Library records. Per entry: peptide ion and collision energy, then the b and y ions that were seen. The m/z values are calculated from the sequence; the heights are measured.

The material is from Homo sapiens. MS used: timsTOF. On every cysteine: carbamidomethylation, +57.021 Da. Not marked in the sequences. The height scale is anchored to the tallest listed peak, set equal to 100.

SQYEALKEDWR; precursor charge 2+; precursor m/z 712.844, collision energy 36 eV
216.10(50) <b2>
361.20(100) <y2>
379.16(18) <b3>
476.23(46) <y3>
508.20(23) <b4>
579.24(33) <b5>
605.27(19) <y4>
692.33(30) <b6>
733.36(48) <y5>
820.42(16) <b7>
846.45(32) <y6>
917.48(45) <y7>
949.46(19) <b8>
1046.53(20) <y8>
1064.49(54) <b9>
1209.59(18) <y9>

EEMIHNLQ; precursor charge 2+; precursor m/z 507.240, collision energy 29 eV
260.16(29) <y2>
374.20(33) <y3>
511.26(28) <y4>
624.35(33) <y5>
640.28(11) <b5>
754.32(61) <b6>
755.39(100) <y6>
867.40(17) <b7>
884.43(12) <y7>

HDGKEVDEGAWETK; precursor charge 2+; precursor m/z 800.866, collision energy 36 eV
253.09(62) <b2>
438.21(49) <b4>
563.28(37) <y4>
634.32(100) <y5>
666.32(62) <b6>
691.34(37) <y6>
781.35(63) <b7>
820.38(75) <y7>
935.41(32) <y8>
1034.48(54) <y9>
1038.45(81) <b10>
1163.52(79) <y10>
1348.64(47) <y12>
1353.57(36) <b12>
1463.66(25) <y13>

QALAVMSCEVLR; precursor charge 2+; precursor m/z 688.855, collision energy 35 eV
288.20(12) <y2>
313.19(23) <b3>
384.22(32) <b4>
387.27(13) <y3>
483.29(23) <b5>
516.31(11) <y4>
614.33(6) <b6>
676.34(8) <y5>
701.37(3) <b7>
763.38(49) <y6>
861.40(10) <b8>
894.42(100) <y7>
990.44(7) <b9>
993.49(46) <y8>
1064.52(44) <y9>
1089.51(4) <b10>
1177.61(16) <y10>
1248.64(6) <y11>

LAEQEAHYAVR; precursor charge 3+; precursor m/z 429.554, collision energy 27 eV
323.18(87) <y5(2+)>
345.22(44) <y3>
358.70(70) <y6(2+)>
508.29(100) <y4>
551.77(36) <y9(2+)>
587.29(72) <y10(2+)>
645.35(35) <y5>
716.38(63) <y6>
845.43(53) <y7>
973.48(62) <y8>

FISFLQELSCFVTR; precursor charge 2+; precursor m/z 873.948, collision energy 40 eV
261.16(68) <b2>
348.19(100) <b3>
608.34(81) <b5>
682.33(37) <y5>
769.37(50) <y6>
865.45(81) <b7>
882.45(94) <y7>
978.53(52) <b8>
1011.49(42) <y8>
1065.56(65) <b9>
1139.55(38) <y9>
1486.74(35) <y12>

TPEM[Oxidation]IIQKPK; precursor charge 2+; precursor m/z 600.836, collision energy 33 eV
244.17(100) <y2>
328.15(80) <b3>
372.26(98) <y3>
475.19(57) <b4>
500.32(40) <y4>
588.27(45) <b5>
613.40(83) <y5>
726.49(36) <y6>
829.41(60) <b7>
873.52(51) <y7>
957.51(36) <b8>
1002.57(40) <y8>
1054.56(43) <b9>

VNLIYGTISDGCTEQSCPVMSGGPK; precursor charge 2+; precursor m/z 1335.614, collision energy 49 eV
327.20(39) <b3>
440.29(69) <b4>
445.24(100) <y5>
603.35(29) <b5>
761.42(40) <b7>
772.40(51) <y8>
874.50(22) <b8>
932.43(71) <y9>
1133.58(30) <b11>
1147.52(58) <y11>
1276.57(23) <y12>